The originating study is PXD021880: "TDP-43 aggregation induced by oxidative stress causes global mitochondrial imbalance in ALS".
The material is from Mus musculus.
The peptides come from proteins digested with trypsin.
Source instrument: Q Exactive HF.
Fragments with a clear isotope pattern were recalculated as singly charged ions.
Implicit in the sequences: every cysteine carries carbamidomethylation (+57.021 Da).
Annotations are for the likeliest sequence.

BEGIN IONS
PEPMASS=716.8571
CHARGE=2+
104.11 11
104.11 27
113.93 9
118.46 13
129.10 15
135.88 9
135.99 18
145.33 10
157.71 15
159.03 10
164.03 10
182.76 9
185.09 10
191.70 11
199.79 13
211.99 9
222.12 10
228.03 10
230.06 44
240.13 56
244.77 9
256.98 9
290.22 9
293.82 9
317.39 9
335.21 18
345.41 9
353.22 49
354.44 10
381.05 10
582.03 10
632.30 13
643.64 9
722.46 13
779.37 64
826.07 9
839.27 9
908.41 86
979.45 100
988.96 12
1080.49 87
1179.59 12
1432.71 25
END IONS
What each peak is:
b2-H2O: 222.12
b2: 240.13
b3-H2O: 335.21
b3: 353.22
y5: 632.30
y6: 779.37
y7: 908.41
y8: 979.45
y9: 1080.49
precursor: 1432.71
Best candidate: (-17.03)-QKLTAEFEEAQR [0.99]
PTMs: cyclisation to pyroglutamate on the N-terminus | Formula: C62H97N17O22 | Calculated mass: 1431.6994 Da | Cleavages seen: 6 of 11 | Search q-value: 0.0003 | Protein match: Ribosome-binding protein 1 (Rrbp1, Q99PL5) | Residues whose order the peaks leave open: Q1-K2, E8-R12